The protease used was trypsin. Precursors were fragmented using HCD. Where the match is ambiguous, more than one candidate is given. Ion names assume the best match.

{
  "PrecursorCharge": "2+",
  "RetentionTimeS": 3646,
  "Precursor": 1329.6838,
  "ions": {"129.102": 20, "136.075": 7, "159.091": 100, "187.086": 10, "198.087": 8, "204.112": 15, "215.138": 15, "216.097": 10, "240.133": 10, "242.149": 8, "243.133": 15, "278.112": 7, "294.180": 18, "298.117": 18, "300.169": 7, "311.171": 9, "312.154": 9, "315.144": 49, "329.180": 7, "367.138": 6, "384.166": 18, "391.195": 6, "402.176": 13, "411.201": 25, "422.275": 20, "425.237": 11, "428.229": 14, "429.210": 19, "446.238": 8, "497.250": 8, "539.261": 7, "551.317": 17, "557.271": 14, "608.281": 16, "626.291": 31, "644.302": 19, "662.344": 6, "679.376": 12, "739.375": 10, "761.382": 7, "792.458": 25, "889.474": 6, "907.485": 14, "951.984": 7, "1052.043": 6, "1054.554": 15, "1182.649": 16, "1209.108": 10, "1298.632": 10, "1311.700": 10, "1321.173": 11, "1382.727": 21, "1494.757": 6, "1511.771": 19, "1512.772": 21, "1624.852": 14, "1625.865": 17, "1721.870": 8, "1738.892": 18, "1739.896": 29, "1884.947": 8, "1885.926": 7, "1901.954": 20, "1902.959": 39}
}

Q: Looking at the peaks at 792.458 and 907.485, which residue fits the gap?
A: The gap equals 115.027 and corresponds to aspartate (D), which has a residue mass of 115.027.

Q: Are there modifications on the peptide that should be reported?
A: No, none to report.

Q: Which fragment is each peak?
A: y2 294.180, y3 422.275, y4 551.317, y5 679.376, y6 792.458, y7 907.485, y8 1054.554, y9 1182.649, y10 1311.700, y11 1382.727, y12 1511.771, y13 1624.852, y14 1738.892, y15 1901.954, b2 243.133, b3 429.210, b4 557.271, b5 644.302, y1-H2O 129.102, y5-NH3 662.344, y7-H2O 889.474, y14-NH3 1721.870, y15-NH3 1884.947, b3-H2O 411.201, b4-H2O 539.261, b5-H2O 626.291, b6-H2O 739.375, a2 215.138, internal QS-H2O 198.087, internal QS 216.097, internal LQ 242.149, internal YN 278.112, internal LW 300.169, internal QSI-H2O 311.171, internal WQ 315.144, internal QSI 329.180, internal WQS-H2O 384.166, internal IYN 391.195, internal WQS 402.176, internal LWQ 428.229, immonium Y 136.075, immonium W 159.091, y12 isotope 1512.772, y13 isotope 1625.865, y14 isotope 1739.896, y15 isotope 1902.959

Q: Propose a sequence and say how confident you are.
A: ELWQSIYNLEAEKFDLQEKFK, probability 0.99

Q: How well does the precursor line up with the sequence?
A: Calc. m/z 1329.6761, error +5.8 ppm.

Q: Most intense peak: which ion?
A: At m/z 159.091 the ion is immonium W, which denotes the immonium ion of tryptophan.

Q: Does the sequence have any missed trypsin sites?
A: 2, C-terminal to K13 and K19.